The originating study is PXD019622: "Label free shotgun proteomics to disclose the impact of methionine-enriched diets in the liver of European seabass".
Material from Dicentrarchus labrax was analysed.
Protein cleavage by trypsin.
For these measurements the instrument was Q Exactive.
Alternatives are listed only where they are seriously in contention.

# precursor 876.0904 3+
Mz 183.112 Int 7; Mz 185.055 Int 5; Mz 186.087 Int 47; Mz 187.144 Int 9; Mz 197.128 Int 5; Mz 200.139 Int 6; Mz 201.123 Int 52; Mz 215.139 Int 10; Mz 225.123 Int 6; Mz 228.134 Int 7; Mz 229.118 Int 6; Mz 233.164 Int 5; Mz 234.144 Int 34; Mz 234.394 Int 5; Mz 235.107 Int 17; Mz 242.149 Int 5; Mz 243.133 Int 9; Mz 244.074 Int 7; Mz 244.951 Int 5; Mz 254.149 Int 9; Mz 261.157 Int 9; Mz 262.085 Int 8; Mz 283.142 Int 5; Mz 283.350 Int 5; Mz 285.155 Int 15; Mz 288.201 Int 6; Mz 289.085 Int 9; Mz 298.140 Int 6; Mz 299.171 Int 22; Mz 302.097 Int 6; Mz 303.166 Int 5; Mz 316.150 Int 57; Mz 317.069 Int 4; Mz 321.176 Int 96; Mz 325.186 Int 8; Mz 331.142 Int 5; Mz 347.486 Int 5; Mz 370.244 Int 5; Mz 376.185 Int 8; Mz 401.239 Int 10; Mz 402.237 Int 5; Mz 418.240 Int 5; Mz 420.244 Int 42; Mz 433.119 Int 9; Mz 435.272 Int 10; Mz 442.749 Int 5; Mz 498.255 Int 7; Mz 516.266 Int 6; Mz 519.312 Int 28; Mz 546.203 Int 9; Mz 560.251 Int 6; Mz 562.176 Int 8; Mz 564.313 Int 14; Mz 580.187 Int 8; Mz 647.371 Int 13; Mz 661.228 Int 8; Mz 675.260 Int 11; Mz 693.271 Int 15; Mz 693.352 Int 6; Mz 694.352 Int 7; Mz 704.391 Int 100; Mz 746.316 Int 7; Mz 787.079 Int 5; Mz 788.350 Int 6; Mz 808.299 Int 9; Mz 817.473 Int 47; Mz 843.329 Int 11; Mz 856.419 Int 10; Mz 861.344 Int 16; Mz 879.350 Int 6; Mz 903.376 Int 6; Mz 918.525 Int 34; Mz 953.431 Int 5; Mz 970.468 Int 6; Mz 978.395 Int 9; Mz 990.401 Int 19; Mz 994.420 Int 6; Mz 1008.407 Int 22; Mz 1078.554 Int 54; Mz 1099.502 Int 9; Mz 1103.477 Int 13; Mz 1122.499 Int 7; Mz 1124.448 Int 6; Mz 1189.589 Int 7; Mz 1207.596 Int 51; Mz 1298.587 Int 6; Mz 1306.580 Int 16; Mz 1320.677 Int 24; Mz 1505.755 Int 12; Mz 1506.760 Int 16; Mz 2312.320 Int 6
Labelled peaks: 234.144 y2, 321.176 y3, 420.244 y4, 519.312 y5, 647.371 y6, 704.391 y7, 817.473 y8, 918.525 y9, 1078.554 y10, 1207.596 y11, 1320.677 y12, 1505.755 y14, 201.123 b2, 316.150 b3, 516.266 b5, 746.316 b7, 861.344 b8, 1008.407 b9, 1306.580 b12, 303.166 y3-18, 402.237 y4-18, 1189.589 y11-18, 183.112 b2-18, 298.140 b3-18, 498.255 b5-18, 843.329 b8-18, 990.401 b9-18, 1103.477 b10-18, 186.087 internal GQ, 187.144 internal TL-28, 197.128 internal TL-18, 200.139 internal QV-28, 215.139 internal TL, 225.123 internal LE-18, 228.134 internal QV, 229.118 internal DL, 233.164 internal FL-28, 242.149 internal QL, 243.133 internal LE, 244.074 internal C[Carbamidomethyl]T-18, 261.157 internal FL, 262.085 internal C[Carbamidomethyl]T, 285.155 internal GQV, 299.171 internal LGQ, 376.185 internal DFL, 433.119 internal SDDD, 1506.760 y14+i
Likeliest peptide: TVDLSDDDFLGQLEC[Carbamidomethyl]TLGQVVSSK
How sure: confident
Mods: carbamidomethylation on C15; Calculated mass: 2625.2480 Da; Mass error: +0.5 ppm; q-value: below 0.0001